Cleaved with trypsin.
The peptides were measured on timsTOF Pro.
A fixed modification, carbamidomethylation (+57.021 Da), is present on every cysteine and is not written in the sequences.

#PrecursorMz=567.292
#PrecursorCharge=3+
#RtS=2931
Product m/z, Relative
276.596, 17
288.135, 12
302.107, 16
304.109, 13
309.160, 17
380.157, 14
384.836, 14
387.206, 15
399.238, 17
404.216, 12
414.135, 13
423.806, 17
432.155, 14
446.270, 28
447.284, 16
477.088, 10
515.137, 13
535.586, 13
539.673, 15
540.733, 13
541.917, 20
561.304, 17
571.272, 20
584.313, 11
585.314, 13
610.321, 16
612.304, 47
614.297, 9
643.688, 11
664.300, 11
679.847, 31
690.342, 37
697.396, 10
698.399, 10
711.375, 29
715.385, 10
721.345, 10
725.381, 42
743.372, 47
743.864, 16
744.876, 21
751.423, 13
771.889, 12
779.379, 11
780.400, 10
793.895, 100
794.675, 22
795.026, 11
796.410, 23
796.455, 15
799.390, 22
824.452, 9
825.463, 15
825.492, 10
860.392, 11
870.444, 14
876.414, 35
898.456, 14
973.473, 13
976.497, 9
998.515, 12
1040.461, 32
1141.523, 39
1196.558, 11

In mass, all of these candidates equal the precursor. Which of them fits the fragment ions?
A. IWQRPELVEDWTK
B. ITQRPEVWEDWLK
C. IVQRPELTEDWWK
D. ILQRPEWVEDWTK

Final answer: B, ITQRPEVWEDWLK. A count of matched b and y ions gives 1 for A, 8 for B, 1 for C and 1 for D.

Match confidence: 99%
Interpreted peaks:
404.216 b7-NH3++
446.270 y3
561.304 y4
690.342 y5
697.396 a6
725.381 b6
743.372 y11++
793.895 y12++
796.455 a7
824.452 b7
876.414 y6